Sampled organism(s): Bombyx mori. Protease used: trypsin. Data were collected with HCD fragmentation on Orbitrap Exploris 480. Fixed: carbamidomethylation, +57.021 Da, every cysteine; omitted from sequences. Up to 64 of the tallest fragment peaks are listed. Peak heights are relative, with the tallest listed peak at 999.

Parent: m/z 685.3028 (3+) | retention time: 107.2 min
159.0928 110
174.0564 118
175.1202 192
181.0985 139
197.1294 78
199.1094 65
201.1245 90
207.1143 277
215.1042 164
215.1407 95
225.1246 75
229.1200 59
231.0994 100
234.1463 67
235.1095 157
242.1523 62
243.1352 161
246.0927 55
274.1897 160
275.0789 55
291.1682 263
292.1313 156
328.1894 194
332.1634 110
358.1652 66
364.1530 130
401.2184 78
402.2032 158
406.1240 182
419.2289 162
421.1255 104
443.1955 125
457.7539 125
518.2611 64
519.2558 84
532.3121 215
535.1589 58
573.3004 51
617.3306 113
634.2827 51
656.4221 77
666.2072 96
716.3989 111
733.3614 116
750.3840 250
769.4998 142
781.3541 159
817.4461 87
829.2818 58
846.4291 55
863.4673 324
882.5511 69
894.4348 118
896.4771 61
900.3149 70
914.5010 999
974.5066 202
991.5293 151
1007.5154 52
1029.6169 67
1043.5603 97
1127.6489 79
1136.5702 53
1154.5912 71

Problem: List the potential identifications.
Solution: MNCMEYAYQLW[Dioxidation]LQGSK, 90%

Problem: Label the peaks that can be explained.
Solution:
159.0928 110 imm. W
174.0564 118 ?
175.1202 192 ?
181.0985 139 ?
197.1294 78 ?
199.1094 65 ?
201.1245 90 ?
207.1143 277 ?
215.1042 164 ?
215.1407 95 ?
225.1246 75 ?
229.1200 59 ?
231.0994 100 ?
234.1463 67 y2
235.1095 157 ?
242.1523 62 ?
243.1352 161 ?
246.0927 55 b2
274.1897 160 ?
275.0789 55 ?
291.1682 263 y3
292.1313 156 ?
328.1894 194 ?
332.1634 110 ?
358.1652 66 ?
364.1530 130 internal EYA
401.2184 78 y4-H2O
402.2032 158 y4-NH3
406.1240 182 b3
419.2289 162 y4
421.1255 104 internal CME
443.1955 125 ?
457.7539 125 ?
518.2611 64 ?
519.2558 84 ?
532.3121 215 y5
535.1589 58 ?
573.3004 51 ?
617.3306 113 ?
634.2827 51 ?
656.4221 77 ?
666.2072 96 b5
716.3989 111 ?
733.3614 116 y6-NH3
750.3840 250 y6
769.4998 142 ?
781.3541 159 ?
817.4461 87 ?
829.2818 58 ?
846.4291 55 ?
863.4673 324 y7
882.5511 69 ?
894.4348 118 ?
896.4771 61 ?
900.3149 70 b7
914.5010 999 ?
974.5066 202 y8-NH3
991.5293 151 y8
1007.5154 52 ?
1029.6169 67 ?
1043.5603 97 ?
1127.6489 79 ?
1136.5702 53 ?
1154.5912 71 y9

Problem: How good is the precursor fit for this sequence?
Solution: The calculated m/z is 685.2987, so the error is +5.9 ppm.

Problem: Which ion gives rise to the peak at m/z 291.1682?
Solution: The ion y3 accounts for m/z 291.1682: the last 3 residues (GSK), charge 1+.